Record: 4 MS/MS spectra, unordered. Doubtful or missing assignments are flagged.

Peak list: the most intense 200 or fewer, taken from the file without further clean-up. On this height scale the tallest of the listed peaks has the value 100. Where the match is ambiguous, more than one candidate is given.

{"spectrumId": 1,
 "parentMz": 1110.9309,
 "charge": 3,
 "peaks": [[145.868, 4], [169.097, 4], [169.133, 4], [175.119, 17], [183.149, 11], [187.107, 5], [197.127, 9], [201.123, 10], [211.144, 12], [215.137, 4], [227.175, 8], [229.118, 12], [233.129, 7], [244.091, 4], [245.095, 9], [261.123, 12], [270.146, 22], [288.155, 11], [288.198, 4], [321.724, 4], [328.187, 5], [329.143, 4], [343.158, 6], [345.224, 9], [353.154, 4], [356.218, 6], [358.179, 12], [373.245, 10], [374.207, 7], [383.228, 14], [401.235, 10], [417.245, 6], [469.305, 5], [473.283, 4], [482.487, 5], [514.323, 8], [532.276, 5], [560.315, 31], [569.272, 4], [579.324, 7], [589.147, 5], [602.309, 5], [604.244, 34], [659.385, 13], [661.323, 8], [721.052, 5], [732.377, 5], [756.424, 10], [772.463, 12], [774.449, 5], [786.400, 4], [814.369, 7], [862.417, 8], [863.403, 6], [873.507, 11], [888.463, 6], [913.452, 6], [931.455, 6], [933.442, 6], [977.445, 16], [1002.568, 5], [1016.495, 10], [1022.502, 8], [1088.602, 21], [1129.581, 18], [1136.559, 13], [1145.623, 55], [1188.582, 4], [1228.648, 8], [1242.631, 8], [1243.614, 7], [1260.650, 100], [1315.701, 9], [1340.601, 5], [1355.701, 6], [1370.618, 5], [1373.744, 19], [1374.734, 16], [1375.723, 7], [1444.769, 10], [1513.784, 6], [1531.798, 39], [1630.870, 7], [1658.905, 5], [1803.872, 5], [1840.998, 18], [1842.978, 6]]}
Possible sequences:
1. LSSLLPYLPM[Oxidation]LMDPLVSALN[Deamidated]GSQTLVSQGLR (confidence 0.55)
2. LSSLLPYLPMLM[Oxidation]DPLVSALN[Deamidated]GSQTLVSQGLR (confidence 0.45)
The site of the modification is ambiguous.
Fragment assignments (best match): [(169.097, "int(VS-H2O)"), (175.119, "y(1)"), (183.149, "int(LP-CO)"), (187.107, "int(VS)"), (197.127, "int(TL-H2O)"), (201.123, "b(2)"), (211.144, "int(LP)"), (215.137, "int(TL)"), (227.175, "int(LL)"), (229.118, "int(LN[Deamidated])"), (233.129, "int(PY-CO)"), (245.095, "int(PM[Oxidation])"), (261.123, "int(PY)"), (270.146, "b(3)-H2O"), (288.155, "b(3)"), (288.198, "y(2)"), (345.224, "y(3)"), (358.179, "int(LPM[Oxidation])"), (373.245, "a(4)"), (374.207, "int(LPY)"), (383.228, "b(4)-H2O"), (401.235, "b(4)"), (473.283, "y(4)"), (514.323, "b(5)"), (560.315, "y(5)"), (604.244, "int(PM[Oxidation]LMD)"), (659.385, "y(6)"), (756.424, "b(7)-H2O"), (772.463, "y(7)"), (774.449, "b(7)"), (873.507, "y(8)"), (1088.602, "y(10)"), (1145.623, "y(11)"), (1242.631, "y(12)-H2O"), (1243.614, "y(12)-NH3"), (1260.650, "y(12)"), (1373.744, "y(13)"), (1444.769, "y(14)"), (1513.784, "y(15)-H2O"), (1531.798, "y(15)"), (1630.870, "y(16)"), (1840.998, "y(18)")]

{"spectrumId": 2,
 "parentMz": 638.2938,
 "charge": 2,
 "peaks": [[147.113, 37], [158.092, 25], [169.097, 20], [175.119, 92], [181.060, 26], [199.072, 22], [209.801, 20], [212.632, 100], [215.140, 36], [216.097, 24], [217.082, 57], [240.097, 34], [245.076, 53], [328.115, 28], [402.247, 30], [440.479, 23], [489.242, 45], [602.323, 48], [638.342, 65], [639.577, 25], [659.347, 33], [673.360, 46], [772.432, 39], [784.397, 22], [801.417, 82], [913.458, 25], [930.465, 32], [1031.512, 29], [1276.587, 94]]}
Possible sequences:
1. DETEQALANER (confidence 0.99)
Fragment assignments: [(158.092, "y(1)-NH3"), (175.119, "y(1)"), (217.082, "a(2)"), (245.076, "b(2)"), (328.115, "b(3)-H2O"), (489.242, "y(4)"), (602.323, "y(5)"), (673.360, "y(6)"), (784.397, "y(7)-NH3"), (801.417, "y(7)"), (930.465, "y(8)"), (1031.512, "y(9)")]

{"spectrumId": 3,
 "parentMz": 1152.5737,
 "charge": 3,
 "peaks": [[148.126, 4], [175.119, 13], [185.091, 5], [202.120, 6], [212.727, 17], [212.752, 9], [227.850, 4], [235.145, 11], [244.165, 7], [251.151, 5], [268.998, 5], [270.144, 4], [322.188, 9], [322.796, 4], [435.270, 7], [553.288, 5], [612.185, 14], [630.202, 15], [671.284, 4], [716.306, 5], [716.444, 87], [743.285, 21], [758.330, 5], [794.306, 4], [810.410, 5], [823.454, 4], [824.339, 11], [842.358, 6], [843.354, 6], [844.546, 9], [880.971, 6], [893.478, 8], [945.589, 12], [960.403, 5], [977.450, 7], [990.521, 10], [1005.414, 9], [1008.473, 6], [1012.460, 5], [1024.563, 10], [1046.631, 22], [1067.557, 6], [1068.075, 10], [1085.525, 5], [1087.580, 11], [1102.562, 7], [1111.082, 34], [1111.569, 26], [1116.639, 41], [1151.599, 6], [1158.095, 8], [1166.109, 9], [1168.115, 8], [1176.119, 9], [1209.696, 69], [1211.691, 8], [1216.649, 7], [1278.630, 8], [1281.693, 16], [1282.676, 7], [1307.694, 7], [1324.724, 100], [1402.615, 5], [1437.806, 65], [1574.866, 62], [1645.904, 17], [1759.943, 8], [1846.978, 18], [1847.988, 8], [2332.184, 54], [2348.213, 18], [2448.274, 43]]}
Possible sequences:
1. VYCGPSPSCLVQSSSLSNAHIDYTTKPAIIFR at M+1 (confidence 0.65)
2. VYCGPSPSCLVQ[Deamidated]SSSLSNAHIDYTTKPAIIFR (confidence 0.30)
The extra dalton could be deamidation or an isotope peak.
Fragment assignments (best match): [(175.119, "y(1)"), (185.091, "int(PS)"), (235.145, "a(2)"), (251.151, "int(HI)"), (322.188, "y(2)"), (435.270, "y(3)"), (716.444, "y(6)"), (823.454, "y(14)++"), (844.546, "y(7)"), (945.589, "y(8)"), (1046.631, "y(9)"), (1067.557, "y(19)++"), (1102.562, "y(20)-NH3++"), (1111.082, "y(20)++"), (1166.109, "y(21)-H2O++"), (1209.696, "y(10)"), (1307.694, "y(11)-NH3"), (1324.724, "y(11)"), (1437.806, "y(12)"), (1574.866, "y(13)"), (1645.904, "y(14)"), (1759.943, "y(15)"), (1846.978, "y(16)"), (1847.988, "y(16) iso1"), (2332.184, "y(21)-NH3"), (2448.274, "y(22)")]

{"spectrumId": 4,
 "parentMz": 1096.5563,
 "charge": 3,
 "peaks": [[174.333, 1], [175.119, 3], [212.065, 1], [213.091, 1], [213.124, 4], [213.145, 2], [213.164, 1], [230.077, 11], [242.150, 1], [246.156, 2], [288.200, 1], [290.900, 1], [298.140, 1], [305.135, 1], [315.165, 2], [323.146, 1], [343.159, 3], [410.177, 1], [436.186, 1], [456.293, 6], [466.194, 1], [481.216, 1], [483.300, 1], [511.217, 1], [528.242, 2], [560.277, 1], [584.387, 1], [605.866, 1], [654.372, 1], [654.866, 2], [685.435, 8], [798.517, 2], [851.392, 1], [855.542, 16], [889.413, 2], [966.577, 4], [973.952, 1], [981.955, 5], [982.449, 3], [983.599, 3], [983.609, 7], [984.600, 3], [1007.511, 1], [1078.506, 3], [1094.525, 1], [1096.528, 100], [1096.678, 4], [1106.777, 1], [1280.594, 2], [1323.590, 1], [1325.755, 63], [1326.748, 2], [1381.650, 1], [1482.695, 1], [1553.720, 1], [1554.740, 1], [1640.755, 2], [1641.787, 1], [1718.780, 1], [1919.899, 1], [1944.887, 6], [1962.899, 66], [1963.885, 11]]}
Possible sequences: no confident match

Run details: Taxon: Homo sapiens. Proteins were subjected to digestion with trypsin. Recorded on Q Exactive HF. Peaks come from MaxQuant's processed lists, in which most multiply charged fragments are given as 1+.